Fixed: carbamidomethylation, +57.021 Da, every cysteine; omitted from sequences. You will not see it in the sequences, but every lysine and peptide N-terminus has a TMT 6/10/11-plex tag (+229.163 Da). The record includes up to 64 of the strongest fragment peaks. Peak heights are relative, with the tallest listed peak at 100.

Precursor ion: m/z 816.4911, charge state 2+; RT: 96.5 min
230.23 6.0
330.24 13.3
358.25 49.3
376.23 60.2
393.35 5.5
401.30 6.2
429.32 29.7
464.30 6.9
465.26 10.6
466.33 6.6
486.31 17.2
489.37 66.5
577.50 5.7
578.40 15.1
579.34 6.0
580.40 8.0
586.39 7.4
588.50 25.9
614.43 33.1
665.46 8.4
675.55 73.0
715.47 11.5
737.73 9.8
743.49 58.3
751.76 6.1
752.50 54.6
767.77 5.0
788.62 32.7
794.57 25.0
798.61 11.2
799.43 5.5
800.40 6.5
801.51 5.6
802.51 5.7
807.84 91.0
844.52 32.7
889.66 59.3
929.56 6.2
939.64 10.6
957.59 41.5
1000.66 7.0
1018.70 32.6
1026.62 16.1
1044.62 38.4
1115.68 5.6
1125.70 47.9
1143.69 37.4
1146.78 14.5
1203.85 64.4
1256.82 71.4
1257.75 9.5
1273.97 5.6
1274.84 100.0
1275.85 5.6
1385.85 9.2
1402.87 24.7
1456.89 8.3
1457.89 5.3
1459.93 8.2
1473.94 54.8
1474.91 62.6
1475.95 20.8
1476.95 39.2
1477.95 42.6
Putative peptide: QAGQETLSVLK
Posterior probability: 99%
Other contenders: none
Mods: only the fixed ones; Chemical formula: C66[13C]8H128N16[15N]2O22; Calculated mass: 1630.9660 Da; Intensity explained: 70%; Cleavages seen: 10 of 10; Protein: Methyltransferase HEMK2 (HEMK2, Q9Y5N5); Position in protein: 200-210; Species: Homo sapiens; Measured neutral mass: 1630.968 Da; Stretches of unproven order: none
Fragment assignments:
230.23 6.0 none
330.24 13.3 a1
358.25 49.3 b1
376.23 60.2 y1
393.35 5.5 none
401.30 6.2 a2
429.32 29.7 b2
464.30 6.9 none
465.26 10.6 none
466.33 6.6 none
486.31 17.2 b3
489.37 66.5 y2
577.50 5.7 none
578.40 15.1 none
579.34 6.0 none
580.40 8.0 none
586.39 7.4 a4
588.50 25.9 y3
614.43 33.1 b4
665.46 8.4 none
675.55 73.0 y4
715.47 11.5 a5
737.73 9.8 none
743.49 58.3 b5
751.76 6.1 none
752.50 54.6 none
767.77 5.0 none
788.62 32.7 y5
794.57 25.0 none
798.61 11.2 none
799.43 5.5 none
800.40 6.5 none
801.51 5.6 none
802.51 5.7 none
807.84 91.0 precursor-H2O++
844.52 32.7 b6
889.66 59.3 y6
929.56 6.2 a7
939.64 10.6 b7-H2O
957.59 41.5 b7
1000.66 7.0 y7-H2O
1018.70 32.6 y7
1026.62 16.1 b8-H2O
1044.62 38.4 b8
1115.68 5.6 a9
1125.70 47.9 b9-H2O
1143.69 37.4 b9
1146.78 14.5 y8
1203.85 64.4 y9
1256.82 71.4 b10
1257.75 9.5 none
1273.97 5.6 none
1274.84 100.0 y10
1275.85 5.6 y10 isotope
1385.85 9.2 none
1402.87 24.7 none
1456.89 8.3 none
1457.89 5.3 none
1459.93 8.2 none
1473.94 54.8 none
1474.91 62.6 none
1475.95 20.8 none
1476.95 39.2 none
1477.95 42.6 none

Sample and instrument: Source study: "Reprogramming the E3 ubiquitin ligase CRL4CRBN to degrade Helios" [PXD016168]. Sample origin: Homo sapiens. The sample: run type: fraction series; strain: Jurkat; material: cells; health: T-cell acute lymphoblastic leukemia cell line; time: 4 hours; tmt channels: vehicle (DMSO) x3, ALV1 1 µM, ALV2 1 µM; fraction: 13. The digest was prepared with trypsin. Recorded with CID fragmentation (instrument: Orbitrap Fusion Lumos). Low-resolution MS/MS; allow 0.5 m/z on fragment masses.